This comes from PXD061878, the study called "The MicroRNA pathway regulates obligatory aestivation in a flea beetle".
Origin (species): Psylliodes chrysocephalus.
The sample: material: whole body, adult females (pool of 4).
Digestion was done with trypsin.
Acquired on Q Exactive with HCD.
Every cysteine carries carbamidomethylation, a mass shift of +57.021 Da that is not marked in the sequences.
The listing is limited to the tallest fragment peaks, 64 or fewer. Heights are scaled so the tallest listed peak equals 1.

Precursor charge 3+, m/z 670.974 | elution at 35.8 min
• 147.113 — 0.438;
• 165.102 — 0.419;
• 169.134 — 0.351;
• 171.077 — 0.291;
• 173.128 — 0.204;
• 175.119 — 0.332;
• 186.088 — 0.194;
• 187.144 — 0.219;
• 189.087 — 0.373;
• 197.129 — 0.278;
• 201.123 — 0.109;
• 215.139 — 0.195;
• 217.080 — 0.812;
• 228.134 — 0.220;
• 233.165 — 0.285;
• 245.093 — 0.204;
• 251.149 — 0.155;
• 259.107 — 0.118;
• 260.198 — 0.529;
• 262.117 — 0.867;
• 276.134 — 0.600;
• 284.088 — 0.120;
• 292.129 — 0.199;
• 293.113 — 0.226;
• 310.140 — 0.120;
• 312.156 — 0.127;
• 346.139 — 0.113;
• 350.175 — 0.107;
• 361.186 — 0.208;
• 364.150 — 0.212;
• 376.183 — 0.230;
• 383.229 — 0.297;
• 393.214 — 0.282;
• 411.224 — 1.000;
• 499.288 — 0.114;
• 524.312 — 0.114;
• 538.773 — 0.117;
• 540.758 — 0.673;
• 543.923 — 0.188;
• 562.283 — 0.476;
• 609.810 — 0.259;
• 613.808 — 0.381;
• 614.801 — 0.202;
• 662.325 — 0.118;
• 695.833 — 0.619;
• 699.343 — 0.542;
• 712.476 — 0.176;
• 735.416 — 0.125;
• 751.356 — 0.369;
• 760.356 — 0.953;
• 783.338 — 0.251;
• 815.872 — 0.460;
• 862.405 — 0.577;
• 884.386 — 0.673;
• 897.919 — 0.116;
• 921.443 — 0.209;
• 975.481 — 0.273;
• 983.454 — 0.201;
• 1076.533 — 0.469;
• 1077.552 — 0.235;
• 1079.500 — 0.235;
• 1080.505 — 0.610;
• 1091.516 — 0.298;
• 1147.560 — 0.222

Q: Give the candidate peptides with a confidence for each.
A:
  TDFQEGDAATLYHSVNDK | confident, 99%

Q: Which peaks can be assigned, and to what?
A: y1 (147.113), a2 (189.087), b2 (217.080), b3-H2O (346.139), y6^2 (350.175), b3 (364.150), y3 (376.183), y9^2 (538.773), y5 (562.283), y11^2 (609.810), y13^2 (695.833), y6 (699.343), y14-H2O^2 (751.356), y14^2 (760.356), y15-NH3^2 (815.872), y7 (862.405), y16^2 (897.919), y8 (975.481), y9 (1076.533)

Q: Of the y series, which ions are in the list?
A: y1, y3, y5, y6, y7, y8, y9, y11, y13, y14 and y16.

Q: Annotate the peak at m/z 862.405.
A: The peak at m/z 862.405 comes from y7, that is, the last 7 residues (YHSVNDK), charge 1+.